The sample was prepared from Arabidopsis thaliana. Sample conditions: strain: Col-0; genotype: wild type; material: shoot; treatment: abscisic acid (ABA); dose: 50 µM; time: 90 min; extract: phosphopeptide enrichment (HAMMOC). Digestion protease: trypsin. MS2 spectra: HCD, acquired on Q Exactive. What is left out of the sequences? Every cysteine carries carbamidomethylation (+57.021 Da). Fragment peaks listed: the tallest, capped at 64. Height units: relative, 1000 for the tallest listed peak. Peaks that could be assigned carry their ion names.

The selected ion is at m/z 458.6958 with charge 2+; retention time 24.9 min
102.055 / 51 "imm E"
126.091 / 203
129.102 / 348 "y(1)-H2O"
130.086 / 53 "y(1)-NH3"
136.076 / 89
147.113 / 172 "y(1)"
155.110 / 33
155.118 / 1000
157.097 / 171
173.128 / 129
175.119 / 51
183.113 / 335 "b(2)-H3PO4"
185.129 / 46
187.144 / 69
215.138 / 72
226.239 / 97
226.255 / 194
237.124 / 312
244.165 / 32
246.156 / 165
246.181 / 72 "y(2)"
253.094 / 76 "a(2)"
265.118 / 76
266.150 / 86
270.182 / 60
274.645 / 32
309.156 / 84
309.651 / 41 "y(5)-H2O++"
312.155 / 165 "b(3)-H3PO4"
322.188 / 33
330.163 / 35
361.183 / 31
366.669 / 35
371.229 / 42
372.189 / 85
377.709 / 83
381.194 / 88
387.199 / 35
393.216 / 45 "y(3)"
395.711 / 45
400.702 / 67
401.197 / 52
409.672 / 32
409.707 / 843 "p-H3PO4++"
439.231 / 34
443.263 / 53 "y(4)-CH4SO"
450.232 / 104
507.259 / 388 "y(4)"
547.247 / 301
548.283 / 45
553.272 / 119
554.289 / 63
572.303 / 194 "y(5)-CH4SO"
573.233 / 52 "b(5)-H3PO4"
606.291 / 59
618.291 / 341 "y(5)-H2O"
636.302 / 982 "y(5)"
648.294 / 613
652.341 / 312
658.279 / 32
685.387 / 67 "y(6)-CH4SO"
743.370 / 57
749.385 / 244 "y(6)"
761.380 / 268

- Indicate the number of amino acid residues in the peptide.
  Number of residues: 7.

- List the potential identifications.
  S[Phospho]LENM[Oxidation]VK (firm, 99%)
Likely also present: GVLTGEDAR, 2+, precursor 459.24. Ions: 157.097 = b(2), 175.119 = y(1), 246.156 = y(2), 270.182 = b(3), 361.183 = y(3), 371.229 = b(4), 547.247 = y(5), 648.294 = y(6), 761.380 = y(7)